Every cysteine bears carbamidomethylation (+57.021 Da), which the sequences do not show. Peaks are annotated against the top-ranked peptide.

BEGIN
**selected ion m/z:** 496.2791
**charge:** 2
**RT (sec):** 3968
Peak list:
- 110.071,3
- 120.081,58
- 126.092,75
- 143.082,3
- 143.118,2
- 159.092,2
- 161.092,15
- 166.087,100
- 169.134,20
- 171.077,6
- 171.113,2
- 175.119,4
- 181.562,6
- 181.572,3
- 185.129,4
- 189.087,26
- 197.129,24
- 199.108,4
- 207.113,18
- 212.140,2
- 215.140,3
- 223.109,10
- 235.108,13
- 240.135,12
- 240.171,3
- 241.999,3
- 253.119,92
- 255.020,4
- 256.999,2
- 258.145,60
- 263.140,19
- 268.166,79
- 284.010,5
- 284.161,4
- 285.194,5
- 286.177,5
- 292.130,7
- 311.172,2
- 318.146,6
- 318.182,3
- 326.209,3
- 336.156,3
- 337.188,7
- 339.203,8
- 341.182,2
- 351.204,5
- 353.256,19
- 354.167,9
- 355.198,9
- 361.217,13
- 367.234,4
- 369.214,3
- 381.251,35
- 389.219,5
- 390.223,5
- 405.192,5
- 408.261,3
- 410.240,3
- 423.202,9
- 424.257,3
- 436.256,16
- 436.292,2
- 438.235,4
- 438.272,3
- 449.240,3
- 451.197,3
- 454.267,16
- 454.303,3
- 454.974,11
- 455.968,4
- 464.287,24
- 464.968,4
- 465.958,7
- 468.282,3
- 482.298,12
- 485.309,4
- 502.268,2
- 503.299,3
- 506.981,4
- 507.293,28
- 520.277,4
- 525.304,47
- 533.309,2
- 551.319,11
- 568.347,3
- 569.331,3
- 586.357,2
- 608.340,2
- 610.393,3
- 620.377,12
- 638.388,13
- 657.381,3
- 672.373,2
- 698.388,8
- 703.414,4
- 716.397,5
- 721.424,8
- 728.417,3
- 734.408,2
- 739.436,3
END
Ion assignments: y1 at 166.087 | y2 at 253.119 | y3 at 354.167 | y7 at 734.408 | b2 at 258.145 | b3 at 355.198 | b4 at 454.267 | b5 at 525.304 | b6 at 638.388 | b7 at 739.436 | y2-H2O at 235.108 | y3-H2O at 336.156 | y4-H2O at 449.240 | y5-H2O at 520.277 | y7-H2O at 716.397 | b2-H2O at 240.135 | b3-H2O at 337.188 | b4-H2O at 436.256 | b5-H2O at 507.293 | b6-H2O at 620.377 | b7-H2O at 721.424 | b7-H2O++ at 361.217 | a6 at 610.393 | int. TS-CO at 161.092 | int. PV-CO at 169.134 | int. TS-H2O at 171.077 | int. VA at 171.113 | int. AL at 185.129 | int. TS at 189.087 | int. PV at 197.129 | int. LT at 215.140 | int. K[Acetyl]P-CO at 240.171 | int. K[Acetyl]P at 268.166 | int. ALT at 286.177 | int. K[Acetyl]PV at 367.234 | int. PVAL at 381.251 | int. K[Acetyl]PVA at 438.272 | int. PVALT at 482.298 | int. PVALTS at 569.331 | immonium F at 120.081 | immonium K(ac)-NH3 at 126.092 | immonium K(ac) at 143.118
Candidates:
1) SK[Acetyl]PVALTSF, probability 98%
PTMs: acetylation on K2
Error: +5.1 ppm
Explained intensity: 74%
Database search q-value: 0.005
Source protein: Large ribosomal subunit protein uL3 (RPL3, P14126)
Position in protein: 38-46

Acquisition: organism=Saccharomyces cerevisiae. Recorded for this sample: material: cells; medium: medium lacking leucine and uracil. The proteins were cleaved with trypsin. Mass spectrometer: Orbitrap Eclipse. Fragmentation method: HCD.